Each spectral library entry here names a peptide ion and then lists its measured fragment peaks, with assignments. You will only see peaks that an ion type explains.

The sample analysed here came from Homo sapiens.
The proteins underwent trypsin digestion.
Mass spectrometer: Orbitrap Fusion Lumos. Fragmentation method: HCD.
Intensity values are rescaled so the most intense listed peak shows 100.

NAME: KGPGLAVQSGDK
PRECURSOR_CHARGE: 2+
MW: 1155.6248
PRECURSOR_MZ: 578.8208
129.102/100 [y1-H2O]
1028.535/88 [y11]
704.357/65 [y7]
874.463/54 [y9]
406.193/49 [y4]
633.320/42 [y6]
971.514/38 [y10]
534.252/37 [y5]
486.261/36 [y10^2]
147.112/30 [y1]
517.226/28 [y5-NH3]
155.081/28 [int GP]
319.159/22 [y3]
130.086/22 [y1-NH3]
1010.523/22 [b11]
817.441/21 [y8]
268.165/20 [int PGL]
262.139/19 [y2]
339.202/19 [int PGLA]
623.382/17 [b7]
524.319/16 [b6]
127.086/13 [int GP-CO]
212.102/12 [int GPG]
516.241/12 [y5-H2O]
325.187/12 [int GPGL]
751.447/11 [b8]
438.271/11 [int PGLAV]
570.307/10 [precursor-NH3^2]
453.282/9 [b5]
569.815/8 [precursor-H2O^2]
186.123/8 [b2]
168.113/7 [b2-H2O]
425.286/6 [a5]
228.133/6 [int VQ]
299.171/6 [int AVQ]
595.388/6 [a7]
388.146/6 [int QSGD]
244.129/5 [y2-H2O]
169.096/5 [b2-NH3]
566.330/5 [int PGLAVQ]
242.150/5 [int GLA]
143.117/4 [int GL-CO]
340.201/4 [b4]
993.496/4 [b11-NH3]
388.187/4 [y4-H2O]
686.346/4 [y7-H2O]
838.476/3 [b9]
506.308/3 [b6-H2O]
216.097/3 [int QS]
856.454/3 [y9-H2O]
895.496/3 [b10]
687.336/3 [y7-NH3]
260.088/3 [int SGD]
953.508/3 [y10-H2O]
497.254/3 [b11-NH3^2]
171.112/3 [int GL]
733.440/2 [b8-H2O]
END
Probability correct: 99%

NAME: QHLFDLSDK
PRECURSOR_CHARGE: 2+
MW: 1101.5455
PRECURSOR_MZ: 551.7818
110.071/100 [imm(H)]
129.102/91 [y1-H2O]
147.113/71 [y1]
130.086/50 [y1-NH3]
362.182/50 [b3-NH3]
543.268/43 [precursor-NH3^2]
724.351/43 [y6]
542.777/35 [precursor-H2O^2]
349.172/33 [y3]
266.125/32 [b2]
641.305/27 [b5]
623.296/24 [b5-H2O]
262.140/19 [y2]
249.098/15 [b2-NH3]
462.254/12 [y4]
361.198/11 [b3-H2O]
379.209/11 [b3]
706.343/10 [y6-H2O]
938.432/8 [b8-H2O]
331.161/7 [y3-H2O]
526.277/7 [b4]
244.129/6 [y2-H2O]
120.081/5 [imm(F)]
END
Probability correct: 99%